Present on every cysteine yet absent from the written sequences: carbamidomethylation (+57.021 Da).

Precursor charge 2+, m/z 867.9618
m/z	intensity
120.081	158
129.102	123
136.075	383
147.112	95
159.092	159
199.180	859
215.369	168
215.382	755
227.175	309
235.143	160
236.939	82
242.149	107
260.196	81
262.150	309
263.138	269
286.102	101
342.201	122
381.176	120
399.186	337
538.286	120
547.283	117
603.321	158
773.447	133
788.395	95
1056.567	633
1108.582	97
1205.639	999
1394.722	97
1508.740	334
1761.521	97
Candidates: {"ILDSTPSIQEIDYIK": "99%"}
Theoretical neutral mass: 1733.9087 Da
Backbone bonds with an ion: 7 of 14
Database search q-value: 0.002
Protein match: Carbamoyl phosphate synthase small chain (carA, B9L7I0)
Precursor neutral mass: 1733.909 Da
Fragment ions:
m/z 147.11: y1+ +K
m/z 260.20: y2+ +I
m/z 538.29: y4+ +DY
m/z 1108.58: y9+
m/z 1205.64: y10+ +P
m/z 603.32: y10++
m/z 1508.74: y13+ +DST
m/z 227.18: b2+ +IL
m/z 342.20: b3+ +D
m/z 129.10: y1-H2O+
m/z 199.18: a2+
m/z 242.15: int IQ
m/z 136.08: imm(Y)

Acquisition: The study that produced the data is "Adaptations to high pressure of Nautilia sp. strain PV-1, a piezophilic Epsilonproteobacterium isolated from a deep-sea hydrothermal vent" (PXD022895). Sample species: Nautilia sp. PV-1. Sample conditions: strain: PV-1; material: cells; genome: NZ_CP026530. Proteolysis was carried out with trypsin. Note that the instrument was Q Exactive HF.